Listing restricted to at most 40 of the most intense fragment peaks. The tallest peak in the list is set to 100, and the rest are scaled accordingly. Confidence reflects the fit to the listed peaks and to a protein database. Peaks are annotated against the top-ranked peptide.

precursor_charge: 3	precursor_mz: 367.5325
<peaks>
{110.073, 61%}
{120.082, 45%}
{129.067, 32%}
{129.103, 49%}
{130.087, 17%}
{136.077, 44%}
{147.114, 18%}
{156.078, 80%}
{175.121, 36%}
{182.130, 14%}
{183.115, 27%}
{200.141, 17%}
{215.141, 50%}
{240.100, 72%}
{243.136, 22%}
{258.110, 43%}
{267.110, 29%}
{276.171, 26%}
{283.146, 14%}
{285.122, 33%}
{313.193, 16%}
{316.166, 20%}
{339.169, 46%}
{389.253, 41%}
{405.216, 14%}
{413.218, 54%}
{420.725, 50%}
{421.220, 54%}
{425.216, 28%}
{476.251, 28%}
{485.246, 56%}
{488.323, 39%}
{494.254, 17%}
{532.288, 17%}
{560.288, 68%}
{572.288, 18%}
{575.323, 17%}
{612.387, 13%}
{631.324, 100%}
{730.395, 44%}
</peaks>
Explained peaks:
ion	m/z
y1 +H	156.08
y2 +E	285.12
y3 +K	413.22
y4 +F	560.29
y5 +A	631.32
y5²⁺	316.17
y6 +V	730.40
y8²⁺ +EQ	494.25
b2 +LE	243.14
y2-H2O	267.11
y7-H2O²⁺	420.73
y7-NH3²⁺	421.22
y8-H2O²⁺	485.25
a2	215.14
internal-EQ-H2O	240.10
internal-EQ	258.11
internal-FK	276.17
internal-FKE	405.22
internal-AFKE	476.25
imm H	110.07
imm F	120.08
Rank 1: LEQVAFKEH
Probability: 99%
PTMs: none
Formula: C50H77N13O15
Calculated monoisotopic mass: 1099.5662 Da
Error: +8.6 ppm
Residues whose order the peaks leave open: none

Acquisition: Sample from Homo sapiens. The peptide ions were fragmented by HCD.